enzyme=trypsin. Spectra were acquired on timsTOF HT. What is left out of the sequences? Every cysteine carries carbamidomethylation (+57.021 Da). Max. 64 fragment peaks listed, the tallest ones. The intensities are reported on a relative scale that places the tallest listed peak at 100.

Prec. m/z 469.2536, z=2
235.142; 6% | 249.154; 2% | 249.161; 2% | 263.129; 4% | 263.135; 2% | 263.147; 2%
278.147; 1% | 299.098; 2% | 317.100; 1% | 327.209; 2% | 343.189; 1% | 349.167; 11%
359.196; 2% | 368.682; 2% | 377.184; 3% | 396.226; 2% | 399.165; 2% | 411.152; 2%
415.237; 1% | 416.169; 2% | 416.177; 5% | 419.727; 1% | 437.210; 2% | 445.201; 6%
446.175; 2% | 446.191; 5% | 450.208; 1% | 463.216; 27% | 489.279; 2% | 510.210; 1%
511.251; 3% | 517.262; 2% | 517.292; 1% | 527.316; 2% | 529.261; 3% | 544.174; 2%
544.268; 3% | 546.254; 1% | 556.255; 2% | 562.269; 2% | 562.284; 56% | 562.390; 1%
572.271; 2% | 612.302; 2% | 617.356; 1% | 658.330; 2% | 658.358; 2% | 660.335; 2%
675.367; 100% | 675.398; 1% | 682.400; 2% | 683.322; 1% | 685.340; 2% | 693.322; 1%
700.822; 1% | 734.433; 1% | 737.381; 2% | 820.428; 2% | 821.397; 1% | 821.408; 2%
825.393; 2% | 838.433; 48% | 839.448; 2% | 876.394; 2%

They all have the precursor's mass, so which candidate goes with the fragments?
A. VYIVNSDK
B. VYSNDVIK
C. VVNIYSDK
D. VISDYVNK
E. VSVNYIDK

VYIVNSDK, candidate A. Compare the matched b and y ions: 6 for A, 4 for B, 3 for C, 2 for D and 2 for E.

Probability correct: 0.99
Fragment annotation: a(2) at 235.142, b(2) at 263.135, y(3) at 349.167, VNSD internal at 416.177, y(4)-H2O at 445.201, y(4)-NH3 at 446.191, y(4) at 463.216, y(5)-H2O at 544.268, y(5) at 562.284, b(6)-H2O at 658.358, y(6) at 675.367, y(7)-H2O at 820.428, y(7)-NH3 at 821.408, y(7) at 838.433